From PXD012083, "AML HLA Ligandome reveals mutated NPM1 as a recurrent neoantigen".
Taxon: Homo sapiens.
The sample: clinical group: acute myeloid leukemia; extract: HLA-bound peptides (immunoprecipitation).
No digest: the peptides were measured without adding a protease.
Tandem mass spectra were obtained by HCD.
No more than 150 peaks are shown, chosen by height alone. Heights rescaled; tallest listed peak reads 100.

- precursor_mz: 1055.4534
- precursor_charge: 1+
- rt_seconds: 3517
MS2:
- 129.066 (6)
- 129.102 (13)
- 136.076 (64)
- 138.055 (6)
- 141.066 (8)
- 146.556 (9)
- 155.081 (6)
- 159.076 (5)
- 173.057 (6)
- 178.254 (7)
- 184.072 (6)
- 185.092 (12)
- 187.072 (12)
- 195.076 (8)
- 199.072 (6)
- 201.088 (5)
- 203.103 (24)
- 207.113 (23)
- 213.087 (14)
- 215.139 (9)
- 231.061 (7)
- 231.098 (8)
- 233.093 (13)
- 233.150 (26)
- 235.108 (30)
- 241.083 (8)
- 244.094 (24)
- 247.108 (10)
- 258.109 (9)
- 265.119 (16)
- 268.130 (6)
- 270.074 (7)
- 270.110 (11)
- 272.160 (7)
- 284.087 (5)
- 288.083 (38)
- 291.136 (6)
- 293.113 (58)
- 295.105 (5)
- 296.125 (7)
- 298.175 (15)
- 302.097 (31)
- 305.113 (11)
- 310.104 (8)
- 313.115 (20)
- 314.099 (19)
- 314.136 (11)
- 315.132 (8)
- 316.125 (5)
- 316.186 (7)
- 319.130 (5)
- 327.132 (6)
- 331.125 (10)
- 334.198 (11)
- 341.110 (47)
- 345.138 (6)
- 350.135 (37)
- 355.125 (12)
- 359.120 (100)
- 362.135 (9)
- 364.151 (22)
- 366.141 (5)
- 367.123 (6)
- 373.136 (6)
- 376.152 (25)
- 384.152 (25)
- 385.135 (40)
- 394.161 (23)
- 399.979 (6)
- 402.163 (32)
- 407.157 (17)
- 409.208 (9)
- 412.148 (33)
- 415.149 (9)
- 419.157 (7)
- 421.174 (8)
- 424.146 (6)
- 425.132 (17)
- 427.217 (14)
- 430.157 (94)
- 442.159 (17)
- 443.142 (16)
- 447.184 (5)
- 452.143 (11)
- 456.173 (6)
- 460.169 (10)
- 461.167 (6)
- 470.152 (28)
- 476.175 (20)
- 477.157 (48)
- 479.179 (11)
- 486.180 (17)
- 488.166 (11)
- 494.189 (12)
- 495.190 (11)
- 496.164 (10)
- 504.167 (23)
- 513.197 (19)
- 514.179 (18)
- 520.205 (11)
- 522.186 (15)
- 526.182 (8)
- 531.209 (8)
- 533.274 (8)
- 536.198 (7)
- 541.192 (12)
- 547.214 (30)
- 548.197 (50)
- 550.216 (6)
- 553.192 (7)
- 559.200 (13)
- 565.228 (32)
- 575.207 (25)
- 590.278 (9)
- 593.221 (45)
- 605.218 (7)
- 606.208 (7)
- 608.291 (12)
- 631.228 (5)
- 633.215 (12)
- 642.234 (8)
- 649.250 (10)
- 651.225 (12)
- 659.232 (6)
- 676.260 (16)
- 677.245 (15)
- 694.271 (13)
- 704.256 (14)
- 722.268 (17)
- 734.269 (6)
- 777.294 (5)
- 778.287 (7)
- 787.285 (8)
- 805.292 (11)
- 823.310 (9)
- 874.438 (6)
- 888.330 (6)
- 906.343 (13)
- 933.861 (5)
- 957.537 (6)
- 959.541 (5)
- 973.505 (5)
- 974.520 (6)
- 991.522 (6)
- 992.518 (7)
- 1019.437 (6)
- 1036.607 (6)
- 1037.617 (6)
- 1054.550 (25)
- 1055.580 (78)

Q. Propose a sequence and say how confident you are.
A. AGDDAYETTL (very strong)

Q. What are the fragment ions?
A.
* 129.066 = b2
* 136.076 = imm. Y
* 215.139 = y2-H2O
* 233.150 = y2
* 244.094 = b3
* 288.083 = internal GDD
* 302.097 = internal DDA
* 316.186 = y3-H2O
* 331.125 = a4
* 334.198 = y3
* 350.135 = internal DAY
* 359.120 = b4
* 364.151 = internal AYE
* 376.152 = internal YET-H2O
* 394.161 = internal YET
* 402.163 = a5
* 412.148 = b5-H2O
* 430.157 = b5
* 479.179 = internal DAYE
* 565.228 = a6
* 575.207 = b6-H2O
* 593.221 = b6
* 608.291 = y5-H2O
* 694.271 = a7
* 704.256 = b7-H2O
* 722.268 = b7
* 823.310 = b8
* 906.343 = b9-H2O

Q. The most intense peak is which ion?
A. m/z 359.120 is b4: the first 4 residues (AGDD), charge 1+.